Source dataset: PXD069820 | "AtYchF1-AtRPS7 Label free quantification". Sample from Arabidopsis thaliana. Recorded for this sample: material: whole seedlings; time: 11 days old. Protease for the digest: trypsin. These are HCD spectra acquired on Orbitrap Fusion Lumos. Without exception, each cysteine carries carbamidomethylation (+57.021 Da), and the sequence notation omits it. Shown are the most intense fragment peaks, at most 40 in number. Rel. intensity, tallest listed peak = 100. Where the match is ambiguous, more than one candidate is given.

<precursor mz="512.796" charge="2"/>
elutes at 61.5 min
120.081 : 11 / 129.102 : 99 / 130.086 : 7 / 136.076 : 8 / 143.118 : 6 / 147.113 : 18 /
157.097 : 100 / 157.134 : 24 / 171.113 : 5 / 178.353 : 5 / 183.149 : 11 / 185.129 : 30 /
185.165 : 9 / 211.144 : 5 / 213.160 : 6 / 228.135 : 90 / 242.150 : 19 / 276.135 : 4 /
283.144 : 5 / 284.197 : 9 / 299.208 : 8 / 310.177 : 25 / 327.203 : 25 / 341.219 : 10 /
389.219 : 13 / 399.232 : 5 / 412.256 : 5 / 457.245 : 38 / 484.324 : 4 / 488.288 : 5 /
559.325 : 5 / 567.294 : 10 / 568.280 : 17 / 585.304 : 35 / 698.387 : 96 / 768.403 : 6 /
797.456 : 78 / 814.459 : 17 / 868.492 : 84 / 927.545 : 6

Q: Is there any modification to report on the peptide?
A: Yes, modified as follows: carbamylation on the N-terminus.

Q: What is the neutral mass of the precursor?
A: The neutral mass is 1023.577 Da, from (m/z − 1.00728) × 2.

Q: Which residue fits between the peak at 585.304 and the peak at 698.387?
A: The peaks are 113.083 apart, matching leucine or isoleucine (L/I) with residue mass 113.084.

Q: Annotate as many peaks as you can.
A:
  147.113 y1+
  310.177 y2+
  457.245 y3+
  585.304 y4+
  698.387 y5+
  797.456 y6+
  399.232 y6++
  868.492 y7+
  157.097 b1+
  228.135 b2+
  327.203 b3+
  130.086 y1-NH3+
  567.294 y4-H2O+
  568.280 y4-NH3+
  129.102 a1+
  299.208 a3+
  143.118 internal AV-CO
  171.113 internal AV
  185.165 internal VL-CO
  213.160 internal VL
  242.150 internal LQ
  276.135 internal QF
  284.197 internal AVL
  341.219 internal VLQ
  389.219 internal LQF
  412.256 internal AVLQ
  488.288 internal VLQF
  120.081 imm(F)
  136.076 imm(Y)

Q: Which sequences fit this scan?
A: (carb)-LAVLQFYK, probability 90%